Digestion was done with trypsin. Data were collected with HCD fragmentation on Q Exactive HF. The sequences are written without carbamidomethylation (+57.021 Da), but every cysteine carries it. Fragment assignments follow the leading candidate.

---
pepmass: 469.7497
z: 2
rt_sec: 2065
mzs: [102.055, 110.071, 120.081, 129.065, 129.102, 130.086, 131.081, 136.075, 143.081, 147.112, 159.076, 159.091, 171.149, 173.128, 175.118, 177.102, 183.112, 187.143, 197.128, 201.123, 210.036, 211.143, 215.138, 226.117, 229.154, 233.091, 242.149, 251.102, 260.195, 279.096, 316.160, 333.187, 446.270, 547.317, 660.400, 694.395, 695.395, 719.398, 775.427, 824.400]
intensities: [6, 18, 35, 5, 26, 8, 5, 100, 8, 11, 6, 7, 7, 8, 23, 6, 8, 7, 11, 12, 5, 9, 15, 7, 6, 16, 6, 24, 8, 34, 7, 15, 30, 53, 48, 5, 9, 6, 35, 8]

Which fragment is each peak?
y1 175.118 | y3 333.187 | y4 446.270 | y5 547.317 | y6 660.400 | y7 775.427 | b2 279.096 | y3-NH3 316.160 | a2 251.102 | SA-CO internal 131.081 | SA internal 159.076 | IS-CO internal 173.128 | IS-H2O internal 183.112 | LT-CO internal 187.143 | LT-H2O internal 197.128 | IS internal 201.123 | LT internal 215.138 | imm. Y 136.075

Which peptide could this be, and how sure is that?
{"YDLTISAR": 0.99}

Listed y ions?
y1, y3, y4, y5, y6 and y7.